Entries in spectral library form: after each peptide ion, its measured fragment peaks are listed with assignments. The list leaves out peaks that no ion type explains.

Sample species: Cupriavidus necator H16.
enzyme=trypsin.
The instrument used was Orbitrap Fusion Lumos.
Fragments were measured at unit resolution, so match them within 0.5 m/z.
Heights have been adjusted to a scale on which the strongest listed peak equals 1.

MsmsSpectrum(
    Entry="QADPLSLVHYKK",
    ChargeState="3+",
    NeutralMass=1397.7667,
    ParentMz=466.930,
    m_z=np.array([129.1, 136.0, 147.1, 297.0, 314.9, 394.1, 412.6, 438.1, 494.2, 542.7, 575.2, 600.2, 674.3, 707.2, 806.3, 874.4, 875.3, 987.6]),
    ab=np.array([1.000, 0.588, 0.472, 0.532, 0.310, 0.358, 0.272, 0.616, 0.363, 0.503, 0.831, 0.224, 0.351, 0.238, 0.394, 0.569, 0.378, 0.280]),
    ann=["y1-H2O", "imm(Y)", "y1", "b3-H2O", "b3", "y6++ or b4-H2O", "b8++", "y3", "y8++", "y9++", "y4", "y10++", "y5", "b7-H2O", "b8-H2O", "y7", "y7 M+1", "y8"]
)
Reliability: confident, 99%